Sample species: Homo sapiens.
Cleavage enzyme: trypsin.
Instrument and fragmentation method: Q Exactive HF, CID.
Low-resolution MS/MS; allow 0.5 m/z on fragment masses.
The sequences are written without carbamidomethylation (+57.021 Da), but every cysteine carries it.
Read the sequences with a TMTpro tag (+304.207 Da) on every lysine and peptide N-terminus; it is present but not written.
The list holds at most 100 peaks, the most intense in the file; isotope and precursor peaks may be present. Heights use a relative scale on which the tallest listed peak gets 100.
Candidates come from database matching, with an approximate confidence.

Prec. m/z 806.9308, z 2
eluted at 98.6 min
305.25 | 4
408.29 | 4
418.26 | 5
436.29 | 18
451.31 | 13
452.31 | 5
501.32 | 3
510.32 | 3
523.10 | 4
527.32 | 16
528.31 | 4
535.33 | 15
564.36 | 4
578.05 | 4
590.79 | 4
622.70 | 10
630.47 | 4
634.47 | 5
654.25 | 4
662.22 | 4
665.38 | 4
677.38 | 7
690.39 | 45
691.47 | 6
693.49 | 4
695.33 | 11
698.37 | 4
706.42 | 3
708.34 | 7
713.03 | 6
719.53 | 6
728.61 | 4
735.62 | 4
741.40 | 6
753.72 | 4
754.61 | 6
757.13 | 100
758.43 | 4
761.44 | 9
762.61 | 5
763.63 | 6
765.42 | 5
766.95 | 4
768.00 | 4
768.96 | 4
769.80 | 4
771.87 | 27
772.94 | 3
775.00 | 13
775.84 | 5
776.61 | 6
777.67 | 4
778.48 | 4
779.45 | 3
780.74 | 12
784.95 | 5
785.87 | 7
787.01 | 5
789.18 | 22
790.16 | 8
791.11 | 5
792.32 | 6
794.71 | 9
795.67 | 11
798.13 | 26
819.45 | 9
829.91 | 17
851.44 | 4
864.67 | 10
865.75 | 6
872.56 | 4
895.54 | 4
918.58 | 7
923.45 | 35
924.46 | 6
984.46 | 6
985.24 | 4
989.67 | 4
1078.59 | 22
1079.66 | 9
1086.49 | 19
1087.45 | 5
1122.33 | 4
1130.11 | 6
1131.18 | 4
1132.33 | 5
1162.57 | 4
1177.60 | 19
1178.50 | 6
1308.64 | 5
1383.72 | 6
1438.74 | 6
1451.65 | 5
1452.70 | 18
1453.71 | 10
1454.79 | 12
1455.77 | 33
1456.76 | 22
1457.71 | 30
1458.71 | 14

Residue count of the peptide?
Number of residues: 11.

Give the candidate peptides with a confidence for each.
MVCVEYPGVVR
Match probability: 99%
Lower-ranked matches: none

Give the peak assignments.
y6 690.39, b5 923.45, prec-H2O²⁺ 798.13, y9 1078.59, b6 1086.49, y10 1177.60, b1 436.29, y5 527.32, b2 535.33, b3 695.33, y7 819.45, y9+i 1079.66, y8 918.58, b3-H2O 677.38, y10+i 1178.50, b10 1438.74, y6+i 691.47, b5+i 924.46, b6+i 1087.45, a1 408.29, y5+i 528.31, y5-NH3 510.32

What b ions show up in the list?
b1, b2, b3, b5, b6 and b10.

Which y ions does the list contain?
y5, y6, y7, y8, y9 and y10.